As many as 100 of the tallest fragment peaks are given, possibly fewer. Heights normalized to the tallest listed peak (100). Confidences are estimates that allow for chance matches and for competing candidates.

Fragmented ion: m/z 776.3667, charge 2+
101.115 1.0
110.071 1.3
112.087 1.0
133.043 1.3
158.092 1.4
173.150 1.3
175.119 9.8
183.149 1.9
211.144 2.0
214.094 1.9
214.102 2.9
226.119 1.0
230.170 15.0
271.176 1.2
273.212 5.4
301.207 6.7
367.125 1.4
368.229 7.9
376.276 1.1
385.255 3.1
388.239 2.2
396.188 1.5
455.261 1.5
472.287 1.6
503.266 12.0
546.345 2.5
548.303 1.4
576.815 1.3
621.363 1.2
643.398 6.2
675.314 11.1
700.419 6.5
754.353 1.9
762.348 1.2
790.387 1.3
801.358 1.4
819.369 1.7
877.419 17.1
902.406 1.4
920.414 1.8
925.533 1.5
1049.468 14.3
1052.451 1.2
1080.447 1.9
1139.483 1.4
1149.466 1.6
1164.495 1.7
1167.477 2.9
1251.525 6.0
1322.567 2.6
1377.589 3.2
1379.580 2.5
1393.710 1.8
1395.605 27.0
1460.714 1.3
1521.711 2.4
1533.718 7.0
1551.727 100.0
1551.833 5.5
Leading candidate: [TMT6plex]-ASDGDSGTC[Carbamidomethyl]SPLR (prob. 0.99)
Mods: a TMT 6/10/11-plex tag on the N-terminus and carbamidomethylation on C9
Theoretical neutral mass: 1550.7198 Da
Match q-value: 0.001
Protein match: Alpha-adducin (ADD1, P35611)
Taxon: Homo sapiens
Cleavage: one end was not made by the enzyme
Order not fixed by the main ion series: G4-D5, P11-L12
Peaks accounted for: 175.119 [y1] | 385.255 [y3] | 472.287 [y4] | 790.387 [y7] | 877.419 [y8] | 1049.468 [y10] | 1164.495 [y11] | 1251.525 [y12] | 301.207 [b1] | 388.239 [b2] | 503.266 [b3] | 675.314 [b5] | 762.348 [b6] | 819.369 [b7] | 920.414 [b8] | 1080.447 [b9] | 1167.477 [b10] | 158.092 [y1-NH3] | 271.176 [y2-NH3] | 368.229 [y3-NH3] | 455.261 [y4-NH3] | 801.358 [b7-H2O] | 902.406 [b8-H2O] | 1149.466 [b10-H2O] | 273.212 [a1] | 1052.451 [a9] | 1139.483 [a10] | 1551.727 [precursor] | 112.087 [R-NH3 immonium] | 133.043 [C(cam) immonium] | 230.170 [cleaved tag]

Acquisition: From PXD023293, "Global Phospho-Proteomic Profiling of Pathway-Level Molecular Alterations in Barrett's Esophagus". Sample from Homo sapiens. The sample: material: esophageal biopsy; multiplexed: Barrett's esophagus, paired adjacent normal and non-Barrett's control biopsies. Enzyme used for proteolysis: trypsin. Note that the instrument was Q Exactive HF-X. The peak lists were processed by MaxQuant, which moves fragments of known charge to their 1+ m/z.